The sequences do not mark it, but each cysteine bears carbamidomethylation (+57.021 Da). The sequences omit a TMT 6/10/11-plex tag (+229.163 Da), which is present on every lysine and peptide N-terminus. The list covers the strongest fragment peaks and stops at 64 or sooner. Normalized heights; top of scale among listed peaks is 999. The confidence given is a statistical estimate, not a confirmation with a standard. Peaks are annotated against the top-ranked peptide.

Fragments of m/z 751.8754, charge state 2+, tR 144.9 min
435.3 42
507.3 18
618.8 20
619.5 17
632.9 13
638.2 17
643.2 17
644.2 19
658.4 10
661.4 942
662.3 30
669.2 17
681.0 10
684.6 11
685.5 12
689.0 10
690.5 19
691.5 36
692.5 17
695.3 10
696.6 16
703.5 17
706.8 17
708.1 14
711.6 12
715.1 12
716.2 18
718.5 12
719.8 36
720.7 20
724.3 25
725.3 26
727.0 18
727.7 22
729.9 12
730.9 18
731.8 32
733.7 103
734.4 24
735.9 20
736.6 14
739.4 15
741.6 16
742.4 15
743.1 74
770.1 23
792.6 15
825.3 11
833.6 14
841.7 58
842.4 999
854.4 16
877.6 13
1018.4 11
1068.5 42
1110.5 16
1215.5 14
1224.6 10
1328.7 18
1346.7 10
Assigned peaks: 435.3: y3 | 661.4: y5 | 662.3: y5 isotope | 743.1: prec-H2O^2 | 842.4: b5 | 1068.5: b7
Putative peptide: YNYGDPEFLR, probability 0.99
Modified residues: only the fixed ones | Monoisotopic mass: 1501.7404 Da | Explained intensity: 67% | Backbone bonds with an ion: 2 of 9 | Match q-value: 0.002 | From protein: unspecific monooxygenase (Cyp2t1, E9PSZ7) | Organism: Rattus norvegicus | Measured neutral mass: 1501.736 Da | Stretches of unproven order: Y1-D5, P6-E7, F8-R10

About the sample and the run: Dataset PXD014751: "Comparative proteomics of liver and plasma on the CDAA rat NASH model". The sample derives from Rattus norvegicus. The sample: strain: Han Wistar (RjHan:WI); time: 12 weeks on diet; diet: CDAA and CSAA animals mixed in one TMT plex. enzyme=trypsin. Run on Orbitrap Fusion Lumos, fragmented with CID. Fragment m/z values are accurate only to about 0.5.